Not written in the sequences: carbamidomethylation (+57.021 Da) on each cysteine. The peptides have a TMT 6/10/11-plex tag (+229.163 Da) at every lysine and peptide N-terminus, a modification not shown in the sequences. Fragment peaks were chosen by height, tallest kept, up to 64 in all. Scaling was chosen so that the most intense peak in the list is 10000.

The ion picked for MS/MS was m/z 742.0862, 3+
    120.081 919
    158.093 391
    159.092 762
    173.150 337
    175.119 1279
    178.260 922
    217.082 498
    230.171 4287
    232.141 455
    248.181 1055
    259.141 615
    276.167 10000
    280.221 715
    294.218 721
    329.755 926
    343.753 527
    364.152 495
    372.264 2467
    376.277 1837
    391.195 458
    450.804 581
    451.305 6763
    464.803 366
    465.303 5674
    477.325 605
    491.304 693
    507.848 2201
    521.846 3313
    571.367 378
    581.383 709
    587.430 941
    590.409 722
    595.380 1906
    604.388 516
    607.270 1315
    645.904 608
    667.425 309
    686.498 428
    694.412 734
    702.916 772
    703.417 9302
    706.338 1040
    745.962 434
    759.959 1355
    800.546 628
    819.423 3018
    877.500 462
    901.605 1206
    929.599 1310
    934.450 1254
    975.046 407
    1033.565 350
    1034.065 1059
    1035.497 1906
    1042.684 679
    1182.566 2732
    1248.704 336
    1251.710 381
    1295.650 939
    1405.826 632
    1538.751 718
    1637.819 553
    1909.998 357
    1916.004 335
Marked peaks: 175.12: y1 +R; 276.17: y2 +T; 391.20: y3 +D; 607.27: y5 +SE; 706.34: y6 +V; 819.42: y7 +L; 934.45: y8 +D; 1035.50: y9 +T; 1182.57: y10 +F; 1295.65: y11 +I; 1538.75: y13 +GW; 1637.82: y14 +V; 587.43: b1 +K; 294.22: b1^2; 686.50: b2 +V; 343.75: b2^2; 372.26: b3^2 +G; 929.60: b4 +W; 465.30: b4^2; 1042.68: b5 +I; 521.85: b5^2; 595.38: b6^2 +F; 645.90: b7^2 +T; 1405.83: b8 +D; 703.42: b8^2; 759.96: b9^2 +L; 975.05: b13^2; 158.09: y1-NH3; 259.14: y2-NH3; 694.41: b8-H2O^2; 901.61: a4; 217.08: int TD; 364.15: int FTD; 120.08: Imm-F; 159.09: Imm-W; 230.17: cleaved tag
Suggested sequence: KVGWIFTDLVSEDTR - confident
Formula: C96[13C]8H164N22[15N]2O29; Calculated mass: 2223.2305 Da; Precursor error: +2.8 ppm; Explained intensity: 72%; Order not fixed by the main ion series: S11-E12

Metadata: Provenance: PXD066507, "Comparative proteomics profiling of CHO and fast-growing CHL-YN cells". The origin of the sample is Cricetulus griseus. Conditions of this sample: tmt channels: CHO-K1-IgG cells, CHL-YN-IgG cells, lung tissue (triplicates); fraction: 24. The proteins were cleaved with trypsin. Precursors were fragmented using HCD; instrument: Orbitrap Fusion Lumos.